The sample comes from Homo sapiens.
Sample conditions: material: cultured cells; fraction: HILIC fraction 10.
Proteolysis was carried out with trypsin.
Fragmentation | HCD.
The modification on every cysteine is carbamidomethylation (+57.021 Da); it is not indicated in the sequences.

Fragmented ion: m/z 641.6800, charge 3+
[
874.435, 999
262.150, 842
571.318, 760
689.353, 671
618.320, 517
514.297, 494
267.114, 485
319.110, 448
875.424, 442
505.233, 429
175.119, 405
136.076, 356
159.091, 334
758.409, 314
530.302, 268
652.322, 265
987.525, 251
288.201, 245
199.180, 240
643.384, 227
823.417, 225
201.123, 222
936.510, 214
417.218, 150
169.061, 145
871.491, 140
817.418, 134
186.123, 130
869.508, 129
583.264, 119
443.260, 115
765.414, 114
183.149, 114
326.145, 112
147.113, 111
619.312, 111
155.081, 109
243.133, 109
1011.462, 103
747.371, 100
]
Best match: (carb)-KLMHQAALLGQALQDSR, almost certain
PTMs: carbamylation on the N-terminus
Monoisotopic mass: 1922.0156 Da
Precursor mass error: +1.3 ppm
Matched intensity: 41%
Backbone bonds with an ion: 9 of 16
Protein's organism: Homo sapiens
Precursor neutral mass: 1922.018 Da
Annotated peaks: 175.119 y1; 262.150 y2; 505.233 y4; 618.320 y5; 689.353 y6; 817.418 y7; 874.435 y8; 987.525 y9; 823.417 b7; 936.510 b8; 765.414 b14-17^2+